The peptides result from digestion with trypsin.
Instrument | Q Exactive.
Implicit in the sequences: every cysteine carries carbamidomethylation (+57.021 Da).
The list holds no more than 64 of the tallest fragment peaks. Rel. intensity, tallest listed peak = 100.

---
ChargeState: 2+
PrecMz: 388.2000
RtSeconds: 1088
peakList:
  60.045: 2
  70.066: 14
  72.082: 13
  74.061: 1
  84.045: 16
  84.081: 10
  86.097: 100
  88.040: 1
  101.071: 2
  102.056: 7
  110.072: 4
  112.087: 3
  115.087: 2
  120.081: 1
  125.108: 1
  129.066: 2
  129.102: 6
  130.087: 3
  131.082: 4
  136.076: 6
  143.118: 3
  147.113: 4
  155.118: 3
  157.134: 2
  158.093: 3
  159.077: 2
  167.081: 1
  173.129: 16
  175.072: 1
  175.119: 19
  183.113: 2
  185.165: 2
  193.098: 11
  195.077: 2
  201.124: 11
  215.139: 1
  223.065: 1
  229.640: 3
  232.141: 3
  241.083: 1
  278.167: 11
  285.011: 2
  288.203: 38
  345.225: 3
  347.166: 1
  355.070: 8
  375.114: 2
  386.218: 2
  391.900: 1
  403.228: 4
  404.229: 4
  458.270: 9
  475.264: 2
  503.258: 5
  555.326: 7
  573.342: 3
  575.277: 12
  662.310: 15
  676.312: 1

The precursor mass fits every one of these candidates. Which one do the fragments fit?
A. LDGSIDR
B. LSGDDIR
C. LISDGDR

B, sequence LSGDDIR. Tally of matched b and y ions: 3 for A, 6 for B and 3 for C.

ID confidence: firm
Fragment annotation: 175.119 (y1); 288.203 (y2); 403.228 (y3); 575.277 (y5); 662.310 (y6); 201.124 (b2); 158.093 (y1-NH3); 183.113 (b2-H2O); 173.129 (a2); 375.114 (int(SGDD)); 60.045 (imm. S); 86.097 (imm. L/I); 88.040 (imm. D); 112.087 (imm. R-NH3)